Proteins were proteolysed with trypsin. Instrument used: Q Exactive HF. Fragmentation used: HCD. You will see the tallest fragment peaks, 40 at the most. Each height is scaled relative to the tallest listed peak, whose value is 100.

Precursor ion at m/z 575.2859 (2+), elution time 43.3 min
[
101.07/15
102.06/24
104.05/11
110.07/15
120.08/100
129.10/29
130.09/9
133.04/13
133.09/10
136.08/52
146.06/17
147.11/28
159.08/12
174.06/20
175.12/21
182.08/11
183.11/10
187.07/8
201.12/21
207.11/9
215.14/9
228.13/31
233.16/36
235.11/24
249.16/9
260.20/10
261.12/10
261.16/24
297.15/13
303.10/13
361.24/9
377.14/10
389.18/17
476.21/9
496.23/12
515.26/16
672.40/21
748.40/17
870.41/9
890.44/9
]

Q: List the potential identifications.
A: [Acetyl]-MEVNC[Carbamidomethyl]LTLK [very high]

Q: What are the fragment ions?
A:
ion	m/z
imm. E	102.06
imm. M	104.05
y1-H2O	129.10
y1-NH3	130.09
imm. C(cam)	133.04
a1	146.06
y1	147.11
b1	174.06
y2	260.20
b2	303.10
y3	361.24
y6	748.40

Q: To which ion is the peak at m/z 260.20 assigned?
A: m/z 260.20 is y2: the last 2 residues (LK), charge 1+.

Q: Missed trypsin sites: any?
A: No, none.

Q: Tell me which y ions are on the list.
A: y1, y2, y3 and y6.